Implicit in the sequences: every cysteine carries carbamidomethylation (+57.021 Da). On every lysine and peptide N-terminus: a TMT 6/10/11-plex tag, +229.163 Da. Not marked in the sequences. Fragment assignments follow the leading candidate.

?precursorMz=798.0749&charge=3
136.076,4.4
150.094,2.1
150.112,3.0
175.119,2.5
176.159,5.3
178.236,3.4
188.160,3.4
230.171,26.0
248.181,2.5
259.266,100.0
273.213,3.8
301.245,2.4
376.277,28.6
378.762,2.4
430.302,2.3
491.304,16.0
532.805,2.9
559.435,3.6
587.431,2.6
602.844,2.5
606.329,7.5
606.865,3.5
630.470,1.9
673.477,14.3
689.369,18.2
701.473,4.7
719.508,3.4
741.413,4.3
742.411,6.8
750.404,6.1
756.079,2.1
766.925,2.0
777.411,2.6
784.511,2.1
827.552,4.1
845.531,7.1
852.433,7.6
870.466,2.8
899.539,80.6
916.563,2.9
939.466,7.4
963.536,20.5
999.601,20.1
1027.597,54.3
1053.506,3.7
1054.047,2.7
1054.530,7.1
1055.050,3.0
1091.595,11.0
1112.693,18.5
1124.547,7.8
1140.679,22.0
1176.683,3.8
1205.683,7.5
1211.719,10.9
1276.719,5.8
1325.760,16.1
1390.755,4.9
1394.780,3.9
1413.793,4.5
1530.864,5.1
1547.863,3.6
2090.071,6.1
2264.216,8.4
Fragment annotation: y1 at 376.277, y2 at 491.304, y3 at 606.329, b1 at 587.431, b2 at 701.473, b4 at 963.536, b5 at 1091.595, b6 2+ at 602.844, y4-CH4SO at 689.369, y5-CH4SO at 852.433, y6-CH4SO at 939.466, y7-CH4SO at 1053.506, y8-CH4SO at 1124.547, b3-CH4SO at 784.511, b4-CH4SO at 899.539, b5-CH4SO at 1027.597, b6-CH4SO at 1140.679, b7-CH4SO at 1211.719, b8-CH4SO at 1325.760, a1 at 559.435, a2 at 673.477, Imm-Y at 136.076, cleaved tag at 230.171
Putative peptide: KNM(ox)DQIANSYM(ox)DDK
Match probability: 99%
Elemental formula: C92[13C]12H169N22[15N]3O34S2 | Monoisotopic mass: 2391.2019 Da | Precursor error: +0.4 ppm | Matched intensity: 56% | Protein match: Alkaline phosphatase 4 (phoA, P19406) | Location: 173-186 | Species: Bacillus subtilis | Order not shown by the fragments: M3-D4, A7-M11

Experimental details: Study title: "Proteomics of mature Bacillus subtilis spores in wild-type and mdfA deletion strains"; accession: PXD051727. The sample material stems from Bacillus subtilis PY79. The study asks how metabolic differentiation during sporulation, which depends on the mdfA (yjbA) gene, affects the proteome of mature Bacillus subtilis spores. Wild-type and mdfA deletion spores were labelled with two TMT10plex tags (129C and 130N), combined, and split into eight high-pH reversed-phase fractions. Experimental condition: strain: PY79; material: mature spores; extract: high pH reversed-phase peptide fraction; fraction: 3. The digesting enzyme was trypsin. The instrument in this experiment was Orbitrap Fusion.